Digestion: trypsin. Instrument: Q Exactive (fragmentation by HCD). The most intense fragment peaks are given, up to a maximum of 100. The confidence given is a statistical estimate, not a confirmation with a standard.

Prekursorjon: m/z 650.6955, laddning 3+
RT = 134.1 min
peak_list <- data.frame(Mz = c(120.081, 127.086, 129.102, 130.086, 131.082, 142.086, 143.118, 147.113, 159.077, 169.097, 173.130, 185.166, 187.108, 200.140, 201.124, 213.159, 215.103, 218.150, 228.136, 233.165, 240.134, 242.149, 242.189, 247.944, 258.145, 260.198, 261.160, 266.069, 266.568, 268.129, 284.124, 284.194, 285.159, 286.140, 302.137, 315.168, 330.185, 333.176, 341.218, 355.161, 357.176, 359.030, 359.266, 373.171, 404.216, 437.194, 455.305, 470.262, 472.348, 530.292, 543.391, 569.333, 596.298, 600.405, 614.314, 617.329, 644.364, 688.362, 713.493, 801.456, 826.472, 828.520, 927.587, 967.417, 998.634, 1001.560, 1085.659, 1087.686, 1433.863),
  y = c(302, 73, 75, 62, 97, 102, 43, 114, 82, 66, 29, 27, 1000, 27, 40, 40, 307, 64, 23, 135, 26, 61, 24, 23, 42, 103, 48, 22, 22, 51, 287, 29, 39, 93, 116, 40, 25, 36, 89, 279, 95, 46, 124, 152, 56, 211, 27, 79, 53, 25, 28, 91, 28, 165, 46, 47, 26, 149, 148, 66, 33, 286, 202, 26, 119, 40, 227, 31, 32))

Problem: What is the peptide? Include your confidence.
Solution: FINSLNLFSLLANVADAK [almost certain]

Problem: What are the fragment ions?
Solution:
immonium F 120.08
y7 688.36
a2 233.17
y1 147.11
y1-H2O 129.10
y8 801.46
y2 218.15
y1-NH3 130.09
y4 404.22
b2 261.16
y6 617.33
y3-H2O 315.17
y10 1001.56
y2-NH3 201.12
y3 333.18
y2-H2O 200.14
Likely co-fragmented peptide: DVSAVDLGAIVIK (2+), giving b2 215.10, y2 260.20, b3 302.14, y3 359.27, b4 373.17, y4 472.35, y5 543.39, y6 600.41, y7 713.49, y8 828.52, y9 927.59, y11 1085.66